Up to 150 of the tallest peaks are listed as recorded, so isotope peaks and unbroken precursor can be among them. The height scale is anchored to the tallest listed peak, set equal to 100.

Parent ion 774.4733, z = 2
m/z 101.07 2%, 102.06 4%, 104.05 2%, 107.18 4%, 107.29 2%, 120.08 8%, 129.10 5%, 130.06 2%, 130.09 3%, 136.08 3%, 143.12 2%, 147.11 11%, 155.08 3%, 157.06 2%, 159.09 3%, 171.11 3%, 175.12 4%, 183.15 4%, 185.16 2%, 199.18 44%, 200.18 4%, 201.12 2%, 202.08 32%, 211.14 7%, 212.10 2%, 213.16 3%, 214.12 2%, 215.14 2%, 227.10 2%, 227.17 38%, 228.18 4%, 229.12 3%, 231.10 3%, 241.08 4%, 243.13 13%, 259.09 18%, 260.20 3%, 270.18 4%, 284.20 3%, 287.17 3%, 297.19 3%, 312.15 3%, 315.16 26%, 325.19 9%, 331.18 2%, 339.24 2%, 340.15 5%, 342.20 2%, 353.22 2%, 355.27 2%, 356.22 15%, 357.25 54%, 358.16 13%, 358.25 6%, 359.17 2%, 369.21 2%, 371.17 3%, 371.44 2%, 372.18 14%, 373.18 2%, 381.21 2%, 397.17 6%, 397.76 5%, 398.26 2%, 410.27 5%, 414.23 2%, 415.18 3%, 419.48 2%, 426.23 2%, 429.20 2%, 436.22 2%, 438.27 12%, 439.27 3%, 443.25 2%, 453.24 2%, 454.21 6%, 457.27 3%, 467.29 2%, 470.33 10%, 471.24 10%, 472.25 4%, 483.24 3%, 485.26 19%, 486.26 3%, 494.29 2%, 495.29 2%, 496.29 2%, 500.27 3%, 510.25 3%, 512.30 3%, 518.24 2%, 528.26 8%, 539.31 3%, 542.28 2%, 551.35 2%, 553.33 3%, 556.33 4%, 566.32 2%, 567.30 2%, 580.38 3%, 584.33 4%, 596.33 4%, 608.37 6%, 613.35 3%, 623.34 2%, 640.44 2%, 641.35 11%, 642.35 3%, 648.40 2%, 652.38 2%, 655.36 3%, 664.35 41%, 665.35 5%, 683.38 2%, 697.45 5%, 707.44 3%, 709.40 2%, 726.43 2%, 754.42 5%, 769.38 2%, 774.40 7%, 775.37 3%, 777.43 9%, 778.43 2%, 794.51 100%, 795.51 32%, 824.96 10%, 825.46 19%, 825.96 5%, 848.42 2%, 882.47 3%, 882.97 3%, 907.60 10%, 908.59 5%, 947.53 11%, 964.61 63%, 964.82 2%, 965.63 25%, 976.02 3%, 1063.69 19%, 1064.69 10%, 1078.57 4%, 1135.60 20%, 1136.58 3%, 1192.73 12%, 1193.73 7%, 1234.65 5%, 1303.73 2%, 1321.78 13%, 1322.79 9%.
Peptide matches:
- LLEEVGLPGGLLPLK (near certain, 99%)
Modified residues: none | Theoretical neutral mass: 1546.9334 Da | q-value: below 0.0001 | Precursor neutral mass: 1546.932 Da | Order taken from the database: G9-L11
Interpreted peaks:
102.06	imm(E)
129.10	y1-H2O
130.09	y1-NH3
143.12	internal GL-CO
147.11	y1
155.08	internal PG
171.11	internal GL
183.15	internal LP-CO
199.18	a2
200.18	a2 M+1
201.12	internal EV-CO
211.14	internal LP
212.10	internal PGG
215.14	internal LE-CO
227.17	b2
228.18	b2 M+1
229.12	internal EV
231.10	internal EE-CO
241.08	internal EE-H2O
243.13	internal LE
259.09	internal EE
260.20	y2
270.18	internal VGL
284.20	internal GLL
325.19	internal GLPG
339.24	y3-H2O
340.15	internal EEV-H2O
356.22	b3
357.25	y3
358.16	internal EEV
358.25	y3 M+1
372.18	internal LEE
373.18	internal LEE M+1
397.76	y8 2+
415.18	internal EEVG
438.27	internal PGGLL
457.27	a4
470.33	y4
471.24	internal LEEV
472.25	internal LEEV M+1
485.26	b4
486.26	b4 M+1
556.33	a5
566.32	b5-H2O
584.33	b5
613.35	a6
623.34	b6-H2O
641.35	b6
642.35	b6 M+1
652.38	y13-H2O 2+
697.45	y7
754.42	b7
794.51	y8
795.51	y8 M+1
907.60	y9
964.61	y10
965.63	y10 M+1
1063.69	y11
1064.69	y11 M+1
1192.73	y12
1193.73	y12 M+1

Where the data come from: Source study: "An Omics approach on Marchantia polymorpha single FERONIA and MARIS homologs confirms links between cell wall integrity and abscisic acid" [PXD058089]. Sample from Marchantia polymorpha. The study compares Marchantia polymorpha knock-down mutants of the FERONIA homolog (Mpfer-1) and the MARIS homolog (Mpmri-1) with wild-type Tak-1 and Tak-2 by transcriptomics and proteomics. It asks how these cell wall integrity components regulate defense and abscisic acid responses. Experimental condition: run type: fraction series; material: thallus with rhizoids; pooled conditions: Tak-1, Tak-2, Mpfer-1, Mpmri-1; extract: strong cation exchange fractionation; fraction: SCX fraction 8. The digest was prepared with trypsin. Which instrument and fragmentation? Q Exactive Plus and HCD.